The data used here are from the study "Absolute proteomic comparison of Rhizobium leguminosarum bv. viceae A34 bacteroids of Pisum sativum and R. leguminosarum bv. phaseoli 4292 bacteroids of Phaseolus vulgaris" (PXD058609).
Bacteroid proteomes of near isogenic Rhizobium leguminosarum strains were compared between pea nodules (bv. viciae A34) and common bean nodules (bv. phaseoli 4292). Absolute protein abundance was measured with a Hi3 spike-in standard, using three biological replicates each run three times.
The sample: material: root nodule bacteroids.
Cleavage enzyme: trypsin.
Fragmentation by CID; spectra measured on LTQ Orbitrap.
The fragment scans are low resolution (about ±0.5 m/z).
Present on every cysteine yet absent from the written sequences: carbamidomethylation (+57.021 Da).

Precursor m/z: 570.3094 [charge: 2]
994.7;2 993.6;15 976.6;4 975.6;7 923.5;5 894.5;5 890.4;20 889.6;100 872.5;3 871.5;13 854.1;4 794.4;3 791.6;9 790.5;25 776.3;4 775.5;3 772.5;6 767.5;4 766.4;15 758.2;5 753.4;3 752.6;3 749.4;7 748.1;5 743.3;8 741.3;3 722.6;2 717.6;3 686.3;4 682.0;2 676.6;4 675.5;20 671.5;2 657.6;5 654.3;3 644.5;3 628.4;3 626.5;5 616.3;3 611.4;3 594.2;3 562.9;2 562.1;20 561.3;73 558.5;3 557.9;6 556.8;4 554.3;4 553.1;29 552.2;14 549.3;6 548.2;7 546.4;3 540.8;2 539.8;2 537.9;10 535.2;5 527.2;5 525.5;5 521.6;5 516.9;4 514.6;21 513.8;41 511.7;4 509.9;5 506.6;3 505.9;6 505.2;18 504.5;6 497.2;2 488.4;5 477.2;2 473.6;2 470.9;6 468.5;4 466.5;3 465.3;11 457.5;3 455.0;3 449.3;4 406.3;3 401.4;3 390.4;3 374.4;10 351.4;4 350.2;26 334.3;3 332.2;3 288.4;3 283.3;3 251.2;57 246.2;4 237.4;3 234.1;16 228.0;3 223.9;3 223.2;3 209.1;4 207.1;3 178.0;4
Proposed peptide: LHVDEGDKVK - 99%
Explained intensity: 56%
Bond coverage: 8 of 9
Protein match: DNA-directed RNA polymerase subunit beta' (rpoC, A0A4R0BFH4)
Protein positions: 999-1008
Taxon: Rhizobium leguminosarum
Neutral mass: 1138.604 Da
Order not fixed by the main ion series: G6-D7
Labelled peaks: 223.2 a2 | 246.2 y2 | 251.2 b2 | 332.2 b3-H2O | 350.2 b3 | 351.4 b3 isotope | 374.4 y3 | 465.3 b4 | 513.8 y9^2 | 546.4 y5 | 561.3 precursor-H2O^2 | 675.5 y6 | 676.6 y6 isotope | 766.4 b7 | 767.5 b7 isotope | 772.5 y7-H2O | 790.5 y7 | 791.6 y7 isotope | 871.5 y8-H2O | 889.6 y8 | 890.4 y8 isotope | 894.5 b8 | 975.6 b9-H2O | 993.6 b9 | 994.7 b9 isotope